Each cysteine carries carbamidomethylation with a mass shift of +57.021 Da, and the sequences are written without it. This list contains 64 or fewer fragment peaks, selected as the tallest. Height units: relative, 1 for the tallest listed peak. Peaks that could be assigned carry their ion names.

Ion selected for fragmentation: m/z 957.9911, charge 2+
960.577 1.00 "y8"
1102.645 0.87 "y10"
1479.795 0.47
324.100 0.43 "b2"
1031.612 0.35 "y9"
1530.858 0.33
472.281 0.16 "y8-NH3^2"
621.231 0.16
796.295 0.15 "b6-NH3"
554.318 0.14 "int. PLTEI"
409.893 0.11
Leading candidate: YCLDNFAAPLTEIFLK, 0.90
Molecular formula: C90H135N19O25S; Calculated monoisotopic mass: 1913.9597 Da; Error: +4.1 ppm; Intensity explained: 74%; Bonds covered: 4 of 15

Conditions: Derived from Arabidopsis thaliana. Conditions of this sample: material: rosette leaf, StrepTactin affinity eluate. Digested with trypsin. The instrument in this experiment was Q Exactive.